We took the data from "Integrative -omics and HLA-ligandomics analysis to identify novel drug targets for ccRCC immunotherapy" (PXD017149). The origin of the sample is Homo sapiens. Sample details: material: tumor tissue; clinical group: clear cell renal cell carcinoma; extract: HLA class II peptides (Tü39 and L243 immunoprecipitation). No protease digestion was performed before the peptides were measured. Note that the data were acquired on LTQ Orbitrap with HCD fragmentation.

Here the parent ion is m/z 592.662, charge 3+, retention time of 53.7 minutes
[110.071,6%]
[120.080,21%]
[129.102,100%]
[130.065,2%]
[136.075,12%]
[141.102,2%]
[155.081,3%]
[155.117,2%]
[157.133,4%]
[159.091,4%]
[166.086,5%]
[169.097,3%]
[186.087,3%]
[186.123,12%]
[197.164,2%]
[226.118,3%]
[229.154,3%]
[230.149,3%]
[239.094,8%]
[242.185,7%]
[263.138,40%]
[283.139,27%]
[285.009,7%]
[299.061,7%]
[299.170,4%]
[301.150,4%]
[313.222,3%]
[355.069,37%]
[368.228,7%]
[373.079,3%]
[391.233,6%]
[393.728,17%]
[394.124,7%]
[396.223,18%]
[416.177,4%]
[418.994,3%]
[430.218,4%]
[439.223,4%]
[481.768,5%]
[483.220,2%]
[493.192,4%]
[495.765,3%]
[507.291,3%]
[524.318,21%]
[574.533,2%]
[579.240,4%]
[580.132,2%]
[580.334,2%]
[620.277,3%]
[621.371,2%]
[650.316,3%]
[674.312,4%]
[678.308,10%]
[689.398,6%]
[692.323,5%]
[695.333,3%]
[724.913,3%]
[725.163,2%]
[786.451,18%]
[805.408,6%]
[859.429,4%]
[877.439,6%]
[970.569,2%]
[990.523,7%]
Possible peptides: {"GKDDYVKALPGQLKPF": 0.99}
Modifications: none | Elemental formula: C83H130N20O23 | Theoretical neutral mass: 1774.9618 Da | Share of listed intensity explained: 54% | Backbone bonds with an ion: 12 of 15 | Protein: Glutathione S-transferase P (GSTP1, P09211) | Location: 115-130 | Protein's organism: Homo sapiens | Neutral mass: 1774.964 Da
Peak assignments: 263.138 -> y2+; 283.139 -> b3-H2O+; 120.080 -> F immonium; 524.318 -> internal PGQLK; 396.223 -> internal LPGQ; 786.451 -> y7+; 393.728 -> y7++; 186.123 -> b2+; 136.075 -> Y immonium; 678.308 -> b6+; 394.124 -> internal DDY; 990.523 -> b9+; 242.185 -> internal LK; 391.233 -> y3+; 877.439 -> b8+; 689.398 -> y6+; 166.086 -> y1+; 439.223 -> b8++; 301.150 -> b3+; 579.240 -> b5+; 299.170 -> internal GQL; 430.218 -> b8-H2O++; 416.177 -> b4+; 859.429 -> b8-H2O+; 493.192 -> internal DDYV; 169.097 -> b2-NH3+; 186.087 -> internal GQ; 650.316 -> a6+; 495.765 -> b9++; 313.222 -> internal KAL; 155.081 -> internal PG; 621.371 -> internal PGQLKP; 970.569 -> y9+